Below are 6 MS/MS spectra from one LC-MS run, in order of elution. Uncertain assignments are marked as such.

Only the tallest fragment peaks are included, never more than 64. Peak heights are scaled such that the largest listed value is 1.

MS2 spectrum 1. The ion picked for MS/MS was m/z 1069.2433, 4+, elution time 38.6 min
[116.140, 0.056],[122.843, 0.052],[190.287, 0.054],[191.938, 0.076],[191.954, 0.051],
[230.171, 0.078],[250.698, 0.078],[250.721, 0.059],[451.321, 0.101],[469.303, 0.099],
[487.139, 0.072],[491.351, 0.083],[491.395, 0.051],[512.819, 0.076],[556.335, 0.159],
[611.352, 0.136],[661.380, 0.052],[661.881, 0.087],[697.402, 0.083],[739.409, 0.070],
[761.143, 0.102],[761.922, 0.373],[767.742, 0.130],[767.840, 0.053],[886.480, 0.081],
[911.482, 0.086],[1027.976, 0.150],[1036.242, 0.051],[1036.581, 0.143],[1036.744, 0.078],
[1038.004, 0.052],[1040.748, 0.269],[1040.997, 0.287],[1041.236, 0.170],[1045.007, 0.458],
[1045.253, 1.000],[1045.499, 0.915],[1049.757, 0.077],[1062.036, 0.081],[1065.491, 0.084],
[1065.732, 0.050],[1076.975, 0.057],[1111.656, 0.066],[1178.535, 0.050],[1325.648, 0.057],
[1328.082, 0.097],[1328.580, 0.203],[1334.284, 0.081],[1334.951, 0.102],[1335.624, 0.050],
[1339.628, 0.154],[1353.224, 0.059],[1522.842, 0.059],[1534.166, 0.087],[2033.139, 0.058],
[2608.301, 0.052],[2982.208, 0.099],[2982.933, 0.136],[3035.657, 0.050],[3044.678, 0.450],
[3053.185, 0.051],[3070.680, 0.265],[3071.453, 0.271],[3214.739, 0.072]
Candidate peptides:
1. (tmtpro)-K(tmtpro)AESSPNAEPSDEGNSREHS(ph)AGSC(cam)TNFQC(cam)K(tmtpro), 35%
2. (tmtpro)-K(tmtpro)AESSPNAEPSDEGNS(ph)REHSAGSC(cam)TNFQC(cam)K(tmtpro), 20%
3. (tmtpro)-K(tmtpro)AESSPNAEPSDEGNSREHSAGS(ph)C(cam)TNFQC(cam)K(tmtpro), 20%
4. (tmtpro)-K(tmtpro)AESSPNAEPSDEGNSREHSAGSC(cam)T(ph)NFQC(cam)K(tmtpro), 10%
Neutral mass: 4272.944 Da
Ion assignments, taking the likeliest candidate: 451.321 y1, 469.303 b3++, 512.819 b4++, 556.335 b5++, 611.352 y2, 661.881 b7++, 697.402 b8++, 739.409 y3, 761.922 b9++, 886.480 y4, 911.482 b12++, 1027.976 y15-H3PO4++, 1076.975 y15++, 1111.656 b5, 1522.842 b9

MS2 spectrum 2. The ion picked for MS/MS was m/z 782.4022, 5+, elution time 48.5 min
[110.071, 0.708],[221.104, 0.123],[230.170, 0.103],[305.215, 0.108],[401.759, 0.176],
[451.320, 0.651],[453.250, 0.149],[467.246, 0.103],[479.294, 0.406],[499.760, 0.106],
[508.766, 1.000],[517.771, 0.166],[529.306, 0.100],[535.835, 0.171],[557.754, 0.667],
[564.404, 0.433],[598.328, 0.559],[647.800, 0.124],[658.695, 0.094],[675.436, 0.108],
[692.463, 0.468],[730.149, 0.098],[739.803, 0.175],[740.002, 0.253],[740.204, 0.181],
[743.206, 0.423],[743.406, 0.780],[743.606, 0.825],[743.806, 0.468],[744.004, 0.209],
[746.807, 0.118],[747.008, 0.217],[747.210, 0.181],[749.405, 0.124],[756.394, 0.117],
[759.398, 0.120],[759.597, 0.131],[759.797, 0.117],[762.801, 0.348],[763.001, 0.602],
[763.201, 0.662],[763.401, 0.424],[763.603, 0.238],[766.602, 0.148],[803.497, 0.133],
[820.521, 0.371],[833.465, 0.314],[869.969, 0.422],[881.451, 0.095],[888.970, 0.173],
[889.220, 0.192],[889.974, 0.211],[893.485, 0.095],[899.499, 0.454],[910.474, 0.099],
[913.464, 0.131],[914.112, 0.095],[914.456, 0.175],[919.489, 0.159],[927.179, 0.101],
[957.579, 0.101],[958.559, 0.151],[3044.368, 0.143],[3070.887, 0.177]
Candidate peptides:
1. (tmtpro)-SHS(ph)PTHT(ph)PTPETK(tmtpro)PPTEDELHQQIK(tmtpro), 55%
2. (tmtpro)-SHS(ph)PTHTPT(ph)PETK(tmtpro)PPTEDELHQQIK(tmtpro), 25%
Neutral mass: 3906.975 Da
Ion assignments, taking the likeliest candidate: 110.071 H immonium, 305.215 intact tag, 451.320 y1, 467.246 b6-H3PO4++, 479.294 y5++, 529.306 b2, 535.835 y6++, 557.754 b7-H3PO4++, 564.404 y2, 598.328 b3-H3PO4, 675.436 y3-NH3, 692.463 y3, 762.801 precursor-H3PO4^5, 763.001 precursor-H3PO4^5 13C, 763.201 precursor-H3PO4^5 13C2, 763.401 precursor-H3PO4^5 13C3, 803.497 y4-NH3, 820.521 y4, 833.465 y16+++, 869.969 y12++, 899.499 y18+++, 957.579 y5, 958.559 internal PTPETK(tmtpro)

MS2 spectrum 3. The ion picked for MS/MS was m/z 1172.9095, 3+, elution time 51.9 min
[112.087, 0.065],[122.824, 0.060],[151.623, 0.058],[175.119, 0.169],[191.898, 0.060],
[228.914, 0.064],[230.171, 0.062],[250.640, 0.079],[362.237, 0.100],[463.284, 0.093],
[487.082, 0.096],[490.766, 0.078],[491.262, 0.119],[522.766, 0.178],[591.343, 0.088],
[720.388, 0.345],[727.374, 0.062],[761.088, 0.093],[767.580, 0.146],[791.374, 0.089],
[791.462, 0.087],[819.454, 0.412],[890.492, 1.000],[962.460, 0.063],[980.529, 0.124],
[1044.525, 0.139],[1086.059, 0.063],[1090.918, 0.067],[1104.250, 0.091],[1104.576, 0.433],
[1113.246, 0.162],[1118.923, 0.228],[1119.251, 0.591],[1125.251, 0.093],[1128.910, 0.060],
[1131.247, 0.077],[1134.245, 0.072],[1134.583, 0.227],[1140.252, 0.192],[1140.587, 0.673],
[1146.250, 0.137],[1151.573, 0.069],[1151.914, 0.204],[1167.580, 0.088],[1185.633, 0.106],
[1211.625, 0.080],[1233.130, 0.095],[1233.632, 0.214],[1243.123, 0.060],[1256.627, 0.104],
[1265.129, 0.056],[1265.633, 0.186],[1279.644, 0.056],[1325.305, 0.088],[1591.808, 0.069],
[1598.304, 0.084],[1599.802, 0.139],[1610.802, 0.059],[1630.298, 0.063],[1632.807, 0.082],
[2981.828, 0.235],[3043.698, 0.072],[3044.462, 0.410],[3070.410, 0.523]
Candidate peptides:
1. (tmtpro)-GTQEVAPPTPLTPTSHTANTS(ph)PRPVSGM(ox)ER, 70%
2. (tmtpro)-GTQEVAPPTPLT(ph)PTSHTANTSPRPVSGM(ox)ER, 5%
Neutral mass: 3515.707 Da
Ion assignments, taking the likeliest candidate: 112.087 R-NH3 immonium, 175.119 y1, 362.237 b1, 463.284 b2, 490.766 y9-CH4SO++, 522.766 y9++, 591.343 b3, 720.388 b4, 727.374 y7-CH4SO, 791.374 y7, 791.462 a5, 819.454 b5, 890.492 b6, 980.529 y9-CH4SO, 1044.525 y9, 1140.252 precursor-H3PO4+++, 1140.587 precursor-H3PO4+++ 13C, 1151.573 precursor-CH4SO+++, 1151.914 precursor-CH4SO+++ 13C, 1185.633 b9, 1265.129 y24-H3PO4++

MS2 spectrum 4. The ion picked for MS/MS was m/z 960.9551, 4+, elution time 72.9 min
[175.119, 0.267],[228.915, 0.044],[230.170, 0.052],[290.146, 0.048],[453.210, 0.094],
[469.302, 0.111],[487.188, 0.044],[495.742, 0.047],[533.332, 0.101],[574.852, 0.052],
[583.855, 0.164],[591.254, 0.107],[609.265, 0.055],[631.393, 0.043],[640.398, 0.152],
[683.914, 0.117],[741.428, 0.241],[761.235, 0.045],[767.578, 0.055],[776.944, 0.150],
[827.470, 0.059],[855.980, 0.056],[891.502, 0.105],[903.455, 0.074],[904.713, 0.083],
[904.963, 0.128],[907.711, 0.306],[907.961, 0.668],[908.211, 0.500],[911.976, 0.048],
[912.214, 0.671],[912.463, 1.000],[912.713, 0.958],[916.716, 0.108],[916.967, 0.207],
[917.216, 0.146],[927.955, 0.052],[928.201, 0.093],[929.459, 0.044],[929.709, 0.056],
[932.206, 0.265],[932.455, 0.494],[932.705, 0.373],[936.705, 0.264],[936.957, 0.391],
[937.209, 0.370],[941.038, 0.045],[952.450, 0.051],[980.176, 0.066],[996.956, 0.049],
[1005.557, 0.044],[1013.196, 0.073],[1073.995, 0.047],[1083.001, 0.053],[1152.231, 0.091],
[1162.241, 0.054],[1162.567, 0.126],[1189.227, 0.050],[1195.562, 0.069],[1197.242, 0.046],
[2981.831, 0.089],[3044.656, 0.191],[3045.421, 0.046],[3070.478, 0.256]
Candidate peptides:
1. (tmtpro)-K(tmtpro)AEGATLSNATGAVES(ph)TSQAGDRGSVSS(ph)YDR, 10%
2. (tmtpro)-K(tmtpro)AEGATLSNATGAVESTS(ph)QAGDRGSVSS(ph)YDR, 10%
3. (tmtpro)-K(tmtpro)AEGATLSNATGAVESTSQAGDRGS(ph)VSS(ph)YDR, 10%
4. (tmtpro)-K(tmtpro)AEGATLSNATGAVES(ph)TSQAGDRGSVS(ph)SYDR, 10%
Neutral mass: 3839.791 Da
Ion assignments, taking the likeliest candidate: 175.119 y1, 290.146 y2, 453.210 y3, 469.302 b3++, 533.332 b5++, 574.852 b6-H2O++, 583.855 b6++, 609.265 y5-H3PO4, 631.393 b7-H2O++, 640.398 b7++, 683.914 b8++

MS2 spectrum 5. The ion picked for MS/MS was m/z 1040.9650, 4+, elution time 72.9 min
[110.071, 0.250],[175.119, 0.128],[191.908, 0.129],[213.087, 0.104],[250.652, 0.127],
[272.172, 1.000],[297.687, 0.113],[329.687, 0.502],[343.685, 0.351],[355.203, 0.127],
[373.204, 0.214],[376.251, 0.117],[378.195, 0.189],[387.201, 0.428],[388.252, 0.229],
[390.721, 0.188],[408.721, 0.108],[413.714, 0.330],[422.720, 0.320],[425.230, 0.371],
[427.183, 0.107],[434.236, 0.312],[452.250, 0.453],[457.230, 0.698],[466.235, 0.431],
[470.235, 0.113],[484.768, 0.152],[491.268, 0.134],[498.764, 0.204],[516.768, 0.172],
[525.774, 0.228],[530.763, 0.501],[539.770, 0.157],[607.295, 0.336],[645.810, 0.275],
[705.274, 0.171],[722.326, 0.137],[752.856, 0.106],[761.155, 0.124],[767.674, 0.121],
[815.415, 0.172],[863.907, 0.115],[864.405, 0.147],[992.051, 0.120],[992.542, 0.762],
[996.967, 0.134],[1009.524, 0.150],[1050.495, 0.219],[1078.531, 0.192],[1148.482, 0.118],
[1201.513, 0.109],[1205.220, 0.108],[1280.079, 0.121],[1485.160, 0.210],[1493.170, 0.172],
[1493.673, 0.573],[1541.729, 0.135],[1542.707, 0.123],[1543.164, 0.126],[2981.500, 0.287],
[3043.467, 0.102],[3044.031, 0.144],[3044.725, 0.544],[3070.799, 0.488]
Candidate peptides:
1. (tmtpro)-M(ox)PHSASFPDVDTTSNYHAQDYGSALSLQDHES(ph)PR, 90%
Theoretical neutral mass: 4159.8180 Da
Neutral mass: 4159.831 Da
Ion assignments: 110.071 H immonium, 175.119 y1, 213.087 internal PD, 272.172 y2, 343.685 b3++, 378.195 b4-H2O++, 387.201 b4++, 413.714 b5-H2O++, 422.720 b5++, 427.183 internal PDVD, 452.250 b1, 457.230 b6-H2O++, 466.235 b6++, 470.235 y4-H3PO4, 530.763 b7-H2O++, 539.770 b7++, 607.295 y5-H3PO4, 645.810 b9++, 705.274 y5, 722.326 y6-H3PO4, 752.856 b11++, 996.967 y18-H3PO4++, 1050.495 y9-H3PO4, 1078.531 b7, 1148.482 y9, 1280.079 y23-H3PO4++, 1493.170 y27-H3PO4++, 1493.673 y27-H3PO4++ 13C, 1541.729 y14-H3PO4

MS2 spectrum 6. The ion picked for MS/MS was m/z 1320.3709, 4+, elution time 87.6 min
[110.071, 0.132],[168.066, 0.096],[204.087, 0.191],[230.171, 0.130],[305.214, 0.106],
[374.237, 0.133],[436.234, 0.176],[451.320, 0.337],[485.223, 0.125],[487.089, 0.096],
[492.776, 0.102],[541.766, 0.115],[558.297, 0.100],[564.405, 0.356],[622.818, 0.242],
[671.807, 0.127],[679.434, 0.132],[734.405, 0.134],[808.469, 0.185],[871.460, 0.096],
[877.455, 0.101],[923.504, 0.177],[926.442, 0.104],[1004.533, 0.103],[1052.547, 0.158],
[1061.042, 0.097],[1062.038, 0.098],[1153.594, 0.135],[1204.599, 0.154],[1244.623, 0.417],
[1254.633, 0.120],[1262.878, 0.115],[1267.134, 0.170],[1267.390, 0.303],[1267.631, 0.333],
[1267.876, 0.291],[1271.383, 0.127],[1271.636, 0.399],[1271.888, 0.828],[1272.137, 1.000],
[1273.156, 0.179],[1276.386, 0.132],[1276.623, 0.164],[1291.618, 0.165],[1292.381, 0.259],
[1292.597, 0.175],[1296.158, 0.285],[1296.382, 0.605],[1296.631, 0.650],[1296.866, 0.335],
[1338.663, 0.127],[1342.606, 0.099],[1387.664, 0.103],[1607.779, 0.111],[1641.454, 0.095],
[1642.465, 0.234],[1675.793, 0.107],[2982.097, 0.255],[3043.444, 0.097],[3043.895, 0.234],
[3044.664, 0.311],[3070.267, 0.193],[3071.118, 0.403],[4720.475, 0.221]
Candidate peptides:
1. (tmtpro)-S(ph)SSSVHLMEPQTTVVHNATDGIK(tmtpro)GSTES(ph)C(cam)NTTTEDEDLK(tmtpro), 30%
2. (tmtpro)-S(ph)SSSVHLMEPQTTVVHNATDGIK(tmtpro)GS(ph)TESC(cam)NTTTEDEDLK(tmtpro), 25%
3. (tmtpro)-S(ph)SSSVHLMEPQTTVVHNATDGIK(tmtpro)GST(ph)ESC(cam)NTTTEDEDLK(tmtpro), 15%
4. (tmtpro)-S(ph)SSSVHLMEPQTTVVHNATDGIK(tmtpro)GSTESC(cam)NT(ph)TTEDEDLK(tmtpro), 10%
Neutral mass: 5277.454 Da
Ion assignments, taking the likeliest candidate: 110.071 H immonium, 305.214 intact tag, 436.234 b6-H3PO4++, 451.320 y1, 485.223 b6++, 492.776 b7-H3PO4++, 541.766 b7++, 558.297 b8-H3PO4++, 564.405 y2, 622.818 b9-H3PO4++, 671.807 b9++, 679.434 y3, 734.405 b5-H3PO4, 808.469 y4, 871.460 b6-H3PO4, 923.504 y5, 926.442 b14-NH3++, 1052.547 y6, 1061.042 b17-H3PO4++, 1153.594 y7, 1204.599 b20-H3PO4++, 1244.623 b9-H3PO4, 1254.633 y8, 1342.606 b9

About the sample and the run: Sampled organism(s): Mus musculus. Whole brains snap-frozen, trypsin-digested, fractionated by solid-phase extraction; phosphopeptides enriched by site-specific antibody immunoaffinity (protein A beads); LC-MS/MS on Orbitrap Fusion. Experimental condition: material: whole brain; time: postnatal day 21; extract: phosphopeptide immunoaffinity enrichment. Proteolysis: trypsin. Precursors were fragmented using HCD; instrument: Orbitrap Fusion.